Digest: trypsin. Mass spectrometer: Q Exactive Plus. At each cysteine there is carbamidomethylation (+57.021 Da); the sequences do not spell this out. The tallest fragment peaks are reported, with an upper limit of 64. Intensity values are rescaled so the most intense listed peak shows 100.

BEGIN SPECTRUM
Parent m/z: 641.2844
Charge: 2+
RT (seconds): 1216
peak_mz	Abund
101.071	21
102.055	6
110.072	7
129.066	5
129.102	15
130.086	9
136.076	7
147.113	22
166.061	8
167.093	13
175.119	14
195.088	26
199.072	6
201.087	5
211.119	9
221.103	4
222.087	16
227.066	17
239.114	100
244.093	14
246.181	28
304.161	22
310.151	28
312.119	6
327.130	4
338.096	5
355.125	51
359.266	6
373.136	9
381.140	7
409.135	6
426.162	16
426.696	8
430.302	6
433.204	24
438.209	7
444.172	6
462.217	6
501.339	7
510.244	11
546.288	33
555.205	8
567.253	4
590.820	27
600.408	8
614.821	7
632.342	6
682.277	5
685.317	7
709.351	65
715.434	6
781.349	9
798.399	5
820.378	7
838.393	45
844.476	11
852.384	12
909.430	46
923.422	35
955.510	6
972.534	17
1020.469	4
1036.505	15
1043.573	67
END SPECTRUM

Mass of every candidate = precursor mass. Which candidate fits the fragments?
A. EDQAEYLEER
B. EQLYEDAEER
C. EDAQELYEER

Option A, EDQAEYLEER.

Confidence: 0.99
Peak identities:
101.071 → Imm-Q
102.055 → a1+
136.076 → Imm-Y
175.119 → y1+
227.066 → b2-H2O+
304.161 → y2+
355.125 → b3-H2O+
373.136 → b3+
426.162 → b4-H2O+
433.204 → y3+
444.172 → b4+
510.244 → y8-H2O++
546.288 → y4+
555.205 → b5-H2O+
709.351 → y5+
820.378 → y6-H2O+
838.393 → y6+
909.430 → y7+
1020.469 → y8-NH3+